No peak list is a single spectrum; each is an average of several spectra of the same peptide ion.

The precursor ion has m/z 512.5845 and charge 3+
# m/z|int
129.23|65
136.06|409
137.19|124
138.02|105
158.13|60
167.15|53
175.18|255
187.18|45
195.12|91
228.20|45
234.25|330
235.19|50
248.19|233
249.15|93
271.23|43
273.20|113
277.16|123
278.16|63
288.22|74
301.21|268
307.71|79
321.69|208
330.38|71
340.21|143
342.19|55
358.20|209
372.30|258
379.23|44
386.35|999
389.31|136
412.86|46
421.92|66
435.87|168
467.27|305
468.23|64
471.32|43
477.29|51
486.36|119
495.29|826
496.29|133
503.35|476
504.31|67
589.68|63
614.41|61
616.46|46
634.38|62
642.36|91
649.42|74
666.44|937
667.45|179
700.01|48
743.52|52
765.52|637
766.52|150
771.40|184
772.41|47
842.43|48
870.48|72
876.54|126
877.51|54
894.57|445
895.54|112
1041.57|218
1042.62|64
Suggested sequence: HYGHFEVYNTLR
Probability: 99%
PTMs: none; Formula: C71H98N20O19; Calculated monoisotopic mass: 1534.7317 Da; Share of listed intensity explained: 82%; Bond coverage: 11 of 11
Assigned peaks: y1 (175.18) | y2 (288.22) | y3 (389.31) | y3 2+ (195.12) | y4 (503.35) | y5 (666.44) | y6 (765.52) | y7 (894.57) | y8 (1041.57) | y11 2+ (700.01) | b2 (301.21) | b3 (358.20) | b4 (495.29) | b4 2+ (248.19) | b5 (642.36) | b5 2+ (321.69) | b6 (771.40) | b6 2+ (386.35) | b7 (870.48) | b7 2+ (435.87) | y1-NH3 (158.13) | y2-NH3 (271.23) | y3-NH3 (372.30) | y4-NH3 (486.36) | y5-NH3 (649.42) | y7-H2O (876.54) | b3-H2O (340.21) | b4-H2O (477.29) | a2 (273.20) | y11 3+ or a4 (467.27) | imm Y (136.06) | b4 13C (496.29) | y4 13C (504.31) | y5 13C (667.45) | y6 13C (766.52) | b6 13C (772.41) | y7 13C (895.54) | y8 13C (1042.62)

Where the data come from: Sample source (organism): Zea mays. MS2 fragmentation method: HCD. Expect fragment mass errors of up to 0.5 m/z.